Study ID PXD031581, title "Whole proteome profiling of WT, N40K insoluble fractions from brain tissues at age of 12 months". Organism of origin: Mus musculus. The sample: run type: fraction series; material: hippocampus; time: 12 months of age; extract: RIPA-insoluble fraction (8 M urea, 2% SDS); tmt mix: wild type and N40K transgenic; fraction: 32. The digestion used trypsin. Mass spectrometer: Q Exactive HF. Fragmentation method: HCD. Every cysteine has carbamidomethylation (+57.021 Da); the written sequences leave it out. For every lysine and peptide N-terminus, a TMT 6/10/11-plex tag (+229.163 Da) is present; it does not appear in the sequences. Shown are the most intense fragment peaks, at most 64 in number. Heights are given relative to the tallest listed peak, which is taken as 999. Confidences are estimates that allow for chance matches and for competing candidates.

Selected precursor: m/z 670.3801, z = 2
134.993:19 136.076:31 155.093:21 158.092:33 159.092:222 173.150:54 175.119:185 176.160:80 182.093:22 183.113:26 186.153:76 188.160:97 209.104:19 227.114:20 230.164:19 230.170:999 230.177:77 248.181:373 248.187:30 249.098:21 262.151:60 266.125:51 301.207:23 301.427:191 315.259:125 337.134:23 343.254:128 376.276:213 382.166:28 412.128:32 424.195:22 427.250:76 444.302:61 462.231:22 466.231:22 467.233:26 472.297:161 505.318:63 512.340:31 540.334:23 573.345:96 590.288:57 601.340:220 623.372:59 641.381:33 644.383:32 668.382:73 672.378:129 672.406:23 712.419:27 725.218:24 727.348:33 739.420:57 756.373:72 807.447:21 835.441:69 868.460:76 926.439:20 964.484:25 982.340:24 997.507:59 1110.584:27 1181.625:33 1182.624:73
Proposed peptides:
* LEEAYEK: 65%
* IEEAYEK: 30%
I/L variants: identical fragment masses.
Precursor neutral mass: 1338.746 Da
Fragment annotation for the first candidate: 376.276 (y1) | 505.318 (y2) | 668.382 (y3) | 739.420 (y4) | 868.460 (y5) | 997.507 (y6) | 343.254 (b1) | 472.297 (b2) | 601.340 (b3) | 672.378 (b4) | 835.441 (b5) | 964.484 (b6) | 315.259 (a1) | 444.302 (a2) | 573.345 (a3) | 644.383 (a4) | 807.447 (a5) | 136.076 (Imm-Y) | 230.170 (cleaved tag)